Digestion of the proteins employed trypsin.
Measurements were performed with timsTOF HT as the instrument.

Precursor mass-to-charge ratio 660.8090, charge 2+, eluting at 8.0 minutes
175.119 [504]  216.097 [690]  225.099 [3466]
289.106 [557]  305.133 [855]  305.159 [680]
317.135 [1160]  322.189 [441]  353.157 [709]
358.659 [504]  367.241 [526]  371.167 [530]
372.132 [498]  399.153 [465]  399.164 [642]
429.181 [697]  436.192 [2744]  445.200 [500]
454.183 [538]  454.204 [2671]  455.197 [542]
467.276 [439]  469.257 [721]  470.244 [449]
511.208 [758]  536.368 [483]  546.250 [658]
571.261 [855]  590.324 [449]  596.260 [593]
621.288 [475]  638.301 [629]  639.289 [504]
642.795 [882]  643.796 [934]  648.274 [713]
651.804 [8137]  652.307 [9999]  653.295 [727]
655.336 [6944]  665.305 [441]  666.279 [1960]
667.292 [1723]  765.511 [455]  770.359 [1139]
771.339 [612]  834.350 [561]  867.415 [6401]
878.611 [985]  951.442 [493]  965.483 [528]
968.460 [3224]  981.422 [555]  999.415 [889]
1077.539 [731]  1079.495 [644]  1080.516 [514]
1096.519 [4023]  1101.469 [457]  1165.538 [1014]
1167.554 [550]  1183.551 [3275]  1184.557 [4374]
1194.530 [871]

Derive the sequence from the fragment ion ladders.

Precursor m/z = 660.8090, charge = 2+, neutral mass = 1319.603 Da.

y ladder (C-terminus first), start = water + proton (19.018):
y1 175.119: +156.101 = R
y2 322.189: +147.070 = F
y3 469.257: +147.068 = F
y4 655.336: +186.079 = W
y5 770.359: +115.023 = D
y6 867.415: +97.056 = P
y7 968.460: +101.045 = T
y8 1096.519: +128.059 = Q
y9 1183.551: +87.032 = S
Interval from the last y ion to the full peptide (MH+): 137.06 = H

Stepping through the b ions from the N-terminus, beginning from a proton (1.007):
b2 225.099: +224.092 = a gap (could be H + S, in either order)
b3 353.157: +128.058 = Q
b4 454.204: +101.047 = T
b6 666.279: +212.075 = a gap (could be D + P, in either order)

For the matched peptide, HSQTPDWFFR, the calculated mass is 1319.605 Da.

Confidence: 0.99
Annotation: y1 175.119, internal SQ 216.097, b2 225.099, y2-17 305.159, y2 322.189, b3 353.157, internal PDW 399.164, b4-18 436.192, b4 454.204, y3 469.257, y4-17 638.301, b6-18 648.274, prec-18^2+ 651.804, prec-18^2+ M+1 652.307, y4 655.336, b6 666.279, y5 770.359, b7-18 834.350, y6 867.415, y7-17 951.442, y7 968.460, b8-18 981.422, y8-17 1079.495, y8 1096.519, y9-18 1165.538, y9 1183.551, y9 M+1 1184.557